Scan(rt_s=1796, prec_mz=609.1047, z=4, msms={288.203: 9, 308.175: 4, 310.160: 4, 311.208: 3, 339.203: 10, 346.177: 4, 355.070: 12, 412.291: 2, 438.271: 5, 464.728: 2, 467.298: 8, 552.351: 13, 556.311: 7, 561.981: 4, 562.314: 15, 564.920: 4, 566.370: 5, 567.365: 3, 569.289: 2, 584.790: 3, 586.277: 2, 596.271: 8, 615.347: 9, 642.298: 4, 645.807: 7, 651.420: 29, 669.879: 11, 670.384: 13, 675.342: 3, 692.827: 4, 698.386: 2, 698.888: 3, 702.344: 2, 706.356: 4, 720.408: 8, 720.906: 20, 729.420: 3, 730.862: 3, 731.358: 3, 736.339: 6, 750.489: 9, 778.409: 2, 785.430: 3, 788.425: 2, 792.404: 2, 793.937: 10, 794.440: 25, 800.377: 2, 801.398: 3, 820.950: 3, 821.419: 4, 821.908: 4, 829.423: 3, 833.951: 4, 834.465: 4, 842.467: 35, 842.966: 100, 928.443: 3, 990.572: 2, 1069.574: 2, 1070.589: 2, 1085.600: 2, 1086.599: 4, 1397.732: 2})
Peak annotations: 288.20 is y2, 308.18 is y5++, 339.20 is int(PAAV), 346.18 is int(PFT), 438.27 is int(PAAVV), 552.35 is b6, 561.98 is y14+++, 615.35 is y5, 651.42 is b7, 669.88 is y11++, 670.38 is y11++ iso1, 720.41 is y12++, 750.49 is b8, 778.41 is y6, 785.43 is y13-NH3++, 793.94 is y13++, 833.95 is y14-NH3++, 842.47 is y14++, 1085.60 is y9
Top hit: ALKPAAVVPFTPRPPLYPTELR [fairly high]
Modified residues: none
Theoretical neutral mass: 2432.3944 Da
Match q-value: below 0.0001
Precursor neutral mass: 2432.390 Da

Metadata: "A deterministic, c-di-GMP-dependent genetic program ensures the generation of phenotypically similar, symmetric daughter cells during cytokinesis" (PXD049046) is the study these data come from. Biological source: Myxococcus xanthus. Sample conditions: material: cells; treatment: biotin 100 µM and cephalexin 35 µg/ml; time: 4 h; medium: 1% CTT liquid medium; extract: streptavidin enrichment of biotinylated proteins, on-bead tryptic digest. Peptides were produced with trypsin as the protease. Fragmentation: HCD; instrument: Orbitrap Exploris 480.